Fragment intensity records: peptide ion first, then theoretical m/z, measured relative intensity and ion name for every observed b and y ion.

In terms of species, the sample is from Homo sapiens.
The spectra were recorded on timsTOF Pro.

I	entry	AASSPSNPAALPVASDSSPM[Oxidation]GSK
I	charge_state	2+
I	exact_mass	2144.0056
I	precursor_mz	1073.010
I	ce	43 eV
(291.166 | 437) "y3+"
(501.230 | 194) "b6+"
(535.254 | 534) "y5+"
(615.273 | 680) "b7+"
(622.286 | 223) "y6+"
(709.319 | 340) "y7+"
(783.363 | 466) "b9+"
(824.345 | 631) "y8+"
(854.400 | 272) "b10+"
(911.378 | 388) "y9+"
(967.484 | 1000) "b11+"
(982.415 | 379) "y10+"
(1064.537 | 495) "b12+"
(1163.605 | 117) "b13+"
(1178.536 | 301) "y12+"
(1433.694 | 553) "y15+"
(1530.747 | 107) "y16+"

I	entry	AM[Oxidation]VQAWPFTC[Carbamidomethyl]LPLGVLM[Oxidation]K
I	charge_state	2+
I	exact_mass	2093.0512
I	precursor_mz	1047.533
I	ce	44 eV
(294.148 | 680) "y2+"
(318.148 | 640) "b3+"
(407.232 | 512) "y3+"
(446.207 | 535) "b4+"
(506.301 | 203) "y4+"
(517.244 | 1000) "b5+"
(563.322 | 169) "y5+"
(703.323 | 610) "b6+"
(773.459 | 308) "y7+"
(800.376 | 64) "b7+"
(886.543 | 250) "y8+"
(1048.492 | 302) "b9+"
(1147.621 | 384) "y10+"
(1294.690 | 326) "y11+"
(1321.607 | 238) "b11+"
(1391.743 | 238) "y12+"

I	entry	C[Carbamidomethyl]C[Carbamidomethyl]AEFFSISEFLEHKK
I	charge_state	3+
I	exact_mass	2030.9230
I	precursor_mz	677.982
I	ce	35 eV
(275.208 | 103) "y2+"
(321.069 | 532) "b2+"
(392.106 | 741) "b3+"
(401.235 | 394) "y6++"
(412.267 | 213) "y3+"
(509.272 | 426) "y8++"
(521.148 | 422) "b4+"
(541.309 | 305) "y4+"
(565.814 | 206) "y9++"
(609.330 | 195) "y10++"
(654.393 | 259) "y5+"
(668.217 | 656) "b5+"
(682.864 | 642) "y11++"
(756.398 | 142) "y12++"
(801.462 | 340) "y6+"
(815.285 | 376) "b6+"
(820.920 | 199) "y13++"
(856.438 | 408) "y14++"
(902.317 | 312) "b7+"
(930.504 | 35) "y7+"
(936.453 | 493) "y15++"
(1017.536 | 1000) "y8+"
(1130.620 | 35) "y9+"
(1217.652 | 152) "y10+"
(1364.721 | 99) "y11+"

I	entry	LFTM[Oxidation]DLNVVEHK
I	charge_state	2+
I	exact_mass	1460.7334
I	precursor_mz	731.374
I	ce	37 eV
(261.160 | 439) "b2+"
(284.172 | 1000) "y2+"
(362.207 | 912) "b3+"
(413.214 | 953) "y3+"
(509.243 | 182) "b4+"
(512.283 | 757) "y4+"
(611.351 | 196) "y5+"
(624.270 | 399) "b5+"
(725.394 | 365) "y6+"
(838.478 | 554) "y7+"
(851.397 | 311) "b7+"
(950.465 | 297) "b8+"
(953.505 | 723) "y8+"
(1049.534 | 230) "b9+"
(1100.541 | 385) "y9+"
(1201.588 | 68) "y10+"

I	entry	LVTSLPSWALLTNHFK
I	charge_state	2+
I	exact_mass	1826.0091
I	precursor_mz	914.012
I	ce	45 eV
(213.160 | 591) "b2+"
(294.181 | 161) "y2+"
(314.207 | 489) "b3+"
(401.239 | 1000) "b4+"
(431.240 | 350) "y3+"
(514.324 | 518) "b5+"
(545.283 | 460) "y4+"
(611.376 | 80) "b6+"
(646.331 | 723) "y5+"
(759.415 | 482) "y6+"
(872.499 | 270) "y7+"
(884.488 | 489) "b8+"
(943.536 | 438) "y8+"
(955.525 | 343) "b9+"
(1129.615 | 80) "y9+"
(1181.693 | 197) "b11+"
(1216.647 | 270) "y10+"
(1282.741 | 489) "b12+"
(1313.700 | 635) "y11+"
(1426.784 | 328) "y12+"
(1614.864 | 182) "y14+"

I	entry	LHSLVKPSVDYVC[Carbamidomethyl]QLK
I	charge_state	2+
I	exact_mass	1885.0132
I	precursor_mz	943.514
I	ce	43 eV
(251.150 | 264) "b2+"
(260.197 | 380) "y2+"
(338.182 | 546) "b3+"
(388.255 | 227) "y3+"
(451.266 | 350) "b4+"
(548.286 | 534) "y4+"
(550.335 | 577) "b5+"
(678.430 | 1000) "b6+"
(775.482 | 166) "b7+"
(810.418 | 528) "y6+"
(862.515 | 209) "b8+"
(925.445 | 239) "y7+"
(961.583 | 479) "b9+"
(1076.610 | 264) "b10+"
(1111.545 | 209) "y9+"
(1208.598 | 558) "y10+"
(1239.673 | 196) "b11+"
(1336.693 | 288) "y11+"
(1338.742 | 282) "b12+"
(1435.761 | 301) "y12+"

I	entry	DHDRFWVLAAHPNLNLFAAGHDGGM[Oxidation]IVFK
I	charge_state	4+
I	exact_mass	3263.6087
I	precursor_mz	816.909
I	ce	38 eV
(368.120 | 336) "b3+"
(510.253 | 411) "y9++"
(524.221 | 393) "b4+"
(535.264 | 991) "b8++"
(570.783 | 617) "b9++"
(574.282 | 486) "y11++"
(606.301 | 1000) "b10++"
(671.290 | 93) "b5+"
(674.831 | 561) "b11++"
(683.335 | 430) "y13++"
(723.357 | 533) "b12++"
(767.412 | 598) "y7+"
(780.379 | 336) "b13++"
(950.484 | 561) "b16++"
(956.437 | 542) "b7+"
(958.988 | 542) "y18++"
(1019.498 | 495) "y9+"
(1024.018 | 206) "b17++"
(1059.537 | 393) "b18++"
(1211.596 | 710) "b10+"
(1218.594 | 514) "y12+"
(1365.662 | 365) "y13+"

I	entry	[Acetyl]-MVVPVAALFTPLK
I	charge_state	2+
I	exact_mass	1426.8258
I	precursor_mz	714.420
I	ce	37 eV
(357.250 | 505) "y3+"
(372.195 | 979) "b3+"
(458.297 | 116) "y4+"
(605.366 | 663) "y5+"
(639.353 | 790) "b6+"
(710.391 | 621) "b7+"
(718.450 | 705) "y6+"
(789.487 | 347) "y7+"
(823.475 | 1000) "b8+"
(860.524 | 347) "y8+"
(959.592 | 758) "y9+"
(1056.645 | 432) "y10+"
(1155.714 | 358) "y11+"

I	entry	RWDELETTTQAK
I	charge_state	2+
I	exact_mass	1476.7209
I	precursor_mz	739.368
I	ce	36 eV
(218.150 | 635) "y2+"
(343.188 | 529) "b2+"
(346.208 | 769) "y3+"
(447.256 | 539) "y4+"
(458.215 | 490) "b3+"
(548.304 | 289) "y5+"
(587.257 | 1000) "b4+"
(649.352 | 414) "y6+"
(700.341 | 817) "b5+"
(778.394 | 240) "y7+"
(829.384 | 635) "b6+"
(930.432 | 414) "b7+"
(1020.521 | 510) "y9+"
(1031.479 | 298) "b8+"
(1132.527 | 231) "b9+"
(1135.548 | 221) "y10+"
(1260.585 | 500) "b10+"
(1331.623 | 856) "b11+"

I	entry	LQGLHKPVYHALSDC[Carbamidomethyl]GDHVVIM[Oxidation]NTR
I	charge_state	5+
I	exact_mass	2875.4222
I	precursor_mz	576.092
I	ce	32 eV
(276.167 | 699) "y2+"
(299.171 | 495) "b3+"
(390.210 | 1000) "y3+"
(437.269 | 462) "b8++"
(493.266 | 656) "y8++"
(537.245 | 709) "y4+"
(579.290 | 484) "y10++"
(587.330 | 634) "b10++"
(622.849 | 742) "b11++"
(650.329 | 634) "y5+"
(659.306 | 860) "y11++"
(677.409 | 312) "b6+"
(749.397 | 860) "y6+"
(760.335 | 860) "y13++"
(816.877 | 720) "y14++"
(848.466 | 312) "y7+"
(852.396 | 129) "y15++"
(888.946 | 108) "b16++"
(920.925 | 871) "y16++"
(985.525 | 484) "y8+"
(1157.573 | 108) "y10+"